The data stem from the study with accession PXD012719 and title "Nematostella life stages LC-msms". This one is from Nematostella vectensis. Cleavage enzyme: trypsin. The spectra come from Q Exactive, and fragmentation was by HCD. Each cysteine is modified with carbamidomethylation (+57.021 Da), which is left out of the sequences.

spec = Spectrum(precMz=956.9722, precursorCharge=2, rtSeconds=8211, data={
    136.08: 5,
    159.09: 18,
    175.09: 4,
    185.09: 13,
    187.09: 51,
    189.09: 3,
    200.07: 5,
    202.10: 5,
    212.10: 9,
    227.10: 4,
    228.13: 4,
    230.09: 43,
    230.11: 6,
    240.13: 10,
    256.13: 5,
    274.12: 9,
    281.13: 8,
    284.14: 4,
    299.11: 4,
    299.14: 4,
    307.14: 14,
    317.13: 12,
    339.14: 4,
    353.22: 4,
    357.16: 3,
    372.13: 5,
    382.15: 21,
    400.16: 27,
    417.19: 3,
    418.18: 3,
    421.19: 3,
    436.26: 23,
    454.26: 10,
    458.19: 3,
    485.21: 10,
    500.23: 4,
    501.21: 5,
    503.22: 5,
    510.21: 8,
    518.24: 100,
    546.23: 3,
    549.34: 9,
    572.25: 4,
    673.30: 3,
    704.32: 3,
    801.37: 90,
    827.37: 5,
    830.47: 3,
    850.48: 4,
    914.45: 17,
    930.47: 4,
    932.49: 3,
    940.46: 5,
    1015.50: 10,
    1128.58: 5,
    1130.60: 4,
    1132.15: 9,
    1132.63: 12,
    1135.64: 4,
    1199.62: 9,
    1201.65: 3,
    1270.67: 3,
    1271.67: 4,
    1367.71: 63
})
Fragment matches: 307.14 (y2+), 421.19 (y3+), 518.24 (y4+), 704.32 (y5+), 801.37 (y6+), 914.45 (y7+), 1015.50 (y8+), 1128.58 (y9+), 1199.62 (y10+), 1270.67 (y11+), 1367.71 (y12+), 230.09 (b1+), 317.13 (b2+), 418.18 (b3+), 546.23 (b4+), 500.23 (y4-H2O+), 501.21 (y4-NH3+), 299.11 (b2-H2O+), 400.16 (b3-H2O+), 202.10 (a1+), 189.09 (internal ST), 212.10 (internal PN), 230.11 (internal TQ), 240.13 (internal PAA), 284.14 (internal PW), 353.22 (internal PAAL), 372.13 (internal PNC), 454.26 (internal PAALT), 159.09 (imm W), 1271.67 (y11+ iso1)
Assignment: [Carbamyl]-WSTQPAALTLPWPNCK
Conf.: 90%
Modified residues: carbamylation on the N-terminus; Molecular formula: C87H129N23O24S; Calculated monoisotopic mass: 1911.9302 Da; Mass error: -0.2 ppm; Bonds covered: 14 of 15; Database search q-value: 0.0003; Protein: Sushi domain-containing protein (NEMVEDRAFT_v1g232579, A7S1U3); Protein positions: 73-88; Protein's organism: Nematostella vectensis; Precursor neutral mass: 1911.930 Da; Residues the ladder does not order: C15-K16